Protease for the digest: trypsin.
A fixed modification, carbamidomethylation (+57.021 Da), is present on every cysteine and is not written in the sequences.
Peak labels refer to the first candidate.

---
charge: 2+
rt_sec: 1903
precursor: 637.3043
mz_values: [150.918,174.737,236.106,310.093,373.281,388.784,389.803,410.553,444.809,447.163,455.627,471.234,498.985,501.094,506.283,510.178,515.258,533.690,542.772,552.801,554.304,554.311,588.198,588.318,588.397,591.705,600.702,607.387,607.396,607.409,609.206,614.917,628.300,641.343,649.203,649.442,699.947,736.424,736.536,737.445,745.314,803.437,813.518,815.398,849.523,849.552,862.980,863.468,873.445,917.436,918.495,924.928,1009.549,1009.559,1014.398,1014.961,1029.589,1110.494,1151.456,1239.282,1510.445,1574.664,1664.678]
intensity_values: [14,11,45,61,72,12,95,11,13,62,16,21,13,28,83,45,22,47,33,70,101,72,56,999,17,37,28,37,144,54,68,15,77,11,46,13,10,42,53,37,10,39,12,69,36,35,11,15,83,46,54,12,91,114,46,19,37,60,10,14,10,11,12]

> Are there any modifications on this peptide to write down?
Yes, it has phosphorylation on S1.

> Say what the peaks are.
y3 +ILK = 373.281 | y5 +PH = 607.396 | y6 +E = 736.424 | y7 +L = 849.523 | y8 +C = 1009.549 | b8 = 1014.398 | b5-18 = 649.203 | b9-98(2+) = 515.258 | prec-98(2+) = 588.318 | prec-18(2+) = 628.300

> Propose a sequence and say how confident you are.
S(+79.97)PCLEPHILK - 0.99

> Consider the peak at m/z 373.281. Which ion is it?
At m/z 373.281: y3, corresponding to the last 3 residues (ILK), charge 1+.